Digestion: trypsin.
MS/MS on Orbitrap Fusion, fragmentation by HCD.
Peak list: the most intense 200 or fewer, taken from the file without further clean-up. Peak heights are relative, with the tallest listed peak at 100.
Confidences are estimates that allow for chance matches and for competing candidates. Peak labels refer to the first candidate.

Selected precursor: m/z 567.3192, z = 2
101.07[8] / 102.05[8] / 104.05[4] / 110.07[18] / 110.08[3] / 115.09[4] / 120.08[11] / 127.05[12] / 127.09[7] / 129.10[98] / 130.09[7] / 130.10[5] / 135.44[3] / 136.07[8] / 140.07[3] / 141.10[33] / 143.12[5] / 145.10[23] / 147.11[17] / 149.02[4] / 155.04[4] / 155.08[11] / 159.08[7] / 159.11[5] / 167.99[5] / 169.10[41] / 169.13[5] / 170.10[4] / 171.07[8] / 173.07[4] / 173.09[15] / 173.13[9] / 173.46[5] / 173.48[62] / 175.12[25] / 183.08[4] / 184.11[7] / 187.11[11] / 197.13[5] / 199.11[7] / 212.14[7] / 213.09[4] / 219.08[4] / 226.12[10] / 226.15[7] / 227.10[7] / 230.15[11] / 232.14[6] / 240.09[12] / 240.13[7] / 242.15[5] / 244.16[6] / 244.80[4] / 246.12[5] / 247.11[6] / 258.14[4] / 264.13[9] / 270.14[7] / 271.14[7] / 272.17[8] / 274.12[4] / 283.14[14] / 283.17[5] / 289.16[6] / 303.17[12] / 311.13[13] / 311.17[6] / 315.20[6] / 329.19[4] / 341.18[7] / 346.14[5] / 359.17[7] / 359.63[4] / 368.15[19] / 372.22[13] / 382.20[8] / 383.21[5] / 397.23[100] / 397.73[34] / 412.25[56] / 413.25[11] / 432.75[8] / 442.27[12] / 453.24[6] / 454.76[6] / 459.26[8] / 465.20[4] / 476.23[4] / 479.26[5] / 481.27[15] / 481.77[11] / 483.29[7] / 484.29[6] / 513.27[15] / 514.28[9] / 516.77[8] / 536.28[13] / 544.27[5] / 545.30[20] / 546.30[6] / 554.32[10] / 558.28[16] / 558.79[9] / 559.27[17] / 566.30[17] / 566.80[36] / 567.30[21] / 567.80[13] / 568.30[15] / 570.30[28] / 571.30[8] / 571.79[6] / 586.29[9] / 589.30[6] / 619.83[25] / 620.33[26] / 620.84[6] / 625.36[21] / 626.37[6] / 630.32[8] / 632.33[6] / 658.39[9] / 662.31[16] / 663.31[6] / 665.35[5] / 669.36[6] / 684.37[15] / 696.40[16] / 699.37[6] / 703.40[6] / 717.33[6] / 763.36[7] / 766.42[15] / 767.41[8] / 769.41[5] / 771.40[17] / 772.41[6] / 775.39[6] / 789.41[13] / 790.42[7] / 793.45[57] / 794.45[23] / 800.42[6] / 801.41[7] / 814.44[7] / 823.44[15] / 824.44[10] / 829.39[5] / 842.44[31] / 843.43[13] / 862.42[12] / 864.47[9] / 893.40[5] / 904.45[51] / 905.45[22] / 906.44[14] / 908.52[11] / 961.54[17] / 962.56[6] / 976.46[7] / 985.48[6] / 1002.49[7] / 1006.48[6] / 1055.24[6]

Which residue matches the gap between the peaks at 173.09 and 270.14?
With a residue mass of 97.05, proline (P) matches the gap of 97.05.

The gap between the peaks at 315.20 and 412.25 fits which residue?
Measured gap 97.05 versus residue mass 97.05: a match to proline (P).

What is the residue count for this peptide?
It contains 13 residues.

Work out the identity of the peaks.
y1-H2O at 129.10; y1-NH3 at 130.09; y1-H2O isotope at 130.10; a2 at 145.10; y1 at 147.11; b2-H2O at 155.08; b2 at 173.09; int. APA at 240.13; a3 at 242.15; b3 at 270.14; int. APAA at 311.17; y3 at 315.20; b4 at 341.18; int. PAAAA at 382.20; int. PAAAA isotope at 383.21; y9^2+ at 397.23; y9^2+ isotope at 397.73; y4 at 412.25; y4 isotope at 413.25; y10^2+ at 432.75; int. PAPAAA at 479.26; y11^2+ at 481.27; y11^2+ isotope at 481.77; y5 at 483.29; y6 at 554.32; y7 at 625.36; y7 isotope at 626.37; y8 at 696.40; y9 at 793.45; y9 isotope at 794.45; y11 at 961.54

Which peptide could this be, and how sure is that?
  TAPAPAAAAPPAK, 99%

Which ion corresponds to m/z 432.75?
m/z: 432.75 | Ion: y10^2+ | Description: the last 10 residues (APAAAAPPAK), charge 2+